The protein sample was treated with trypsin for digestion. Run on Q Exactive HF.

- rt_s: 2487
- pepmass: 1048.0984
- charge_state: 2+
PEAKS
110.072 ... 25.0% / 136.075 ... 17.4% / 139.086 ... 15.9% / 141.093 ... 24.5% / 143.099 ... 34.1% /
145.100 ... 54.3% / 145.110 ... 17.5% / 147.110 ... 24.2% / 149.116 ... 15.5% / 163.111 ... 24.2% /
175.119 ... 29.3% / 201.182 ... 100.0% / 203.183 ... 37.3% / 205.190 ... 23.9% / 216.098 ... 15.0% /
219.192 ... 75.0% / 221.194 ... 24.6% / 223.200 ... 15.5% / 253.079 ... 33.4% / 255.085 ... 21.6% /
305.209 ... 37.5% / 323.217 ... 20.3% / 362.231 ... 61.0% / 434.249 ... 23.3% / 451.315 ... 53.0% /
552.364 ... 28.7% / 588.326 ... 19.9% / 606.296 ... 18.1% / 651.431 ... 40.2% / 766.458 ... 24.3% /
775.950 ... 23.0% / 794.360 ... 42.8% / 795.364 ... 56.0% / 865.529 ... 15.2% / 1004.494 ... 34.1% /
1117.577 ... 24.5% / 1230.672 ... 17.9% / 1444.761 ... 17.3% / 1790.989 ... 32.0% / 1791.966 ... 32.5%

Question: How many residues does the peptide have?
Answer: 15 amino acid residues.

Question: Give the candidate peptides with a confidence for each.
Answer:
* (itraq8)-GPESTGGNILVDVTK(itraq8) (99%)

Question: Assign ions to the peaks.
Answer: 216.098 internal TGG, 362.231 b1, 451.315 y1, 552.364 y2, 588.326 b3, 651.431 y3, 766.458 y4, 865.529 y5, 1004.494 b8, 1117.577 b9, 1230.672 b10, 1444.761 b12

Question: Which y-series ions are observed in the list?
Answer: y1, y2, y3, y4 and y5.